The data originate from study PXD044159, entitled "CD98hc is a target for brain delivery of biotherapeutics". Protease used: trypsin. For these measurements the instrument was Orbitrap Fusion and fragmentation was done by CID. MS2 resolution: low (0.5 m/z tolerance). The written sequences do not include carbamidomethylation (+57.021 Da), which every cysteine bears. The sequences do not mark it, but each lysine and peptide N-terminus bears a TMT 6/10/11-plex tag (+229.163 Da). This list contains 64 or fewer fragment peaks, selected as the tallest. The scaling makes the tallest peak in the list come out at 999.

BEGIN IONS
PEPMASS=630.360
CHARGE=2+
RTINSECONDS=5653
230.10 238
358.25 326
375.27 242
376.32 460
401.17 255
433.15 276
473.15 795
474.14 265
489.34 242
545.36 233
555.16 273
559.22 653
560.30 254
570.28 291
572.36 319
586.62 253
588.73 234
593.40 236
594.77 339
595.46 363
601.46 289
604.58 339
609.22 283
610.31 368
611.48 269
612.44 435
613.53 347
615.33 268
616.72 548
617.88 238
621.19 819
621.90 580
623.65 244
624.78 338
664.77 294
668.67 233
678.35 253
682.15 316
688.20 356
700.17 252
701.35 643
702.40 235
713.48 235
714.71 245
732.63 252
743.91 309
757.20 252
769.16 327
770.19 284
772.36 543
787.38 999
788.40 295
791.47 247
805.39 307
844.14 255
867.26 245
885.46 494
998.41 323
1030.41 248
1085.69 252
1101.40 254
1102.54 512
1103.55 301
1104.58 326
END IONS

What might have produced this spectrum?
* QDVEALLSR	0.99

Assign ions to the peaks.
y7 at 787.38, prec-H2O++ at 621.19, b2 at 473.15, y5 at 559.22, b4 at 701.35, b5 at 772.36, b6 at 885.46, y6 at 688.20, b1 at 358.25, b7 at 998.41, b3 at 572.36, y7 isotope at 788.40, b3-NH3 at 555.16, b2 isotope at 474.14, y5 isotope at 560.30, b8 at 1085.69, y3 at 375.27, b4 isotope at 702.40

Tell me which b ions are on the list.
b1, b2, b3, b4, b5, b6, b7 and b8.